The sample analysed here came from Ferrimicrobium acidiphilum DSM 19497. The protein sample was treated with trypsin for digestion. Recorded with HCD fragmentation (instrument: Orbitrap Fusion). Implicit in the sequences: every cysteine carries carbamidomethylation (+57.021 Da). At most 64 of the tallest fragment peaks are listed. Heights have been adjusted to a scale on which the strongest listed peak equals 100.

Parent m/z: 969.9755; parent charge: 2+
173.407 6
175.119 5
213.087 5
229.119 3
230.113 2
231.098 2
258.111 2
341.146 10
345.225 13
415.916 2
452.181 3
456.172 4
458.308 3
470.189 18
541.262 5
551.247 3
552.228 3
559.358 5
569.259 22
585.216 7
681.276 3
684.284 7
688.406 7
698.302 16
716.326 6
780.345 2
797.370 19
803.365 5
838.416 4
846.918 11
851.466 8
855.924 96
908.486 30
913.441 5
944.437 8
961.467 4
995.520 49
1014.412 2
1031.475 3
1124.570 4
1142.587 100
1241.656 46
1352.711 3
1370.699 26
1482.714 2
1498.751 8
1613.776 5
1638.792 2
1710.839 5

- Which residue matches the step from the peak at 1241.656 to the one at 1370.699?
  That is a gap of 129.043, so it matches glutamate (E) (residue mass 129.043).

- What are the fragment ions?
  y1 175.119, internal-DP 213.087, b2 229.119, internal-QE-CO 230.113, internal-ET 231.098, internal-QE 258.111, internal-PDQ 341.146, y3 345.225, internal-DPDQ 456.172, y4 458.308, internal-PDQE 470.189, a5 541.262, b5-H2O 551.247, b5-NH3 552.228, y5 559.358, b5 569.259, b6-NH3 681.276, y6 688.406, b6 698.302, internal-PDQEVF 716.326, b7-NH3 780.345, b7 797.370, y15-H2O^2 846.918, y7 851.466, y15^2 855.924, y8 908.486, y16^2 913.441, b8 944.437, prec-NH3^2 961.467, y9 995.520, b9 1031.475, y10-H2O 1124.570, y10 1142.587, y11 1241.656, y12 1370.699, y13 1498.751, y14 1613.776, y15 1710.839

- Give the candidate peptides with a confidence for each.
  IDPDQEVFSGYETIAVR (99%)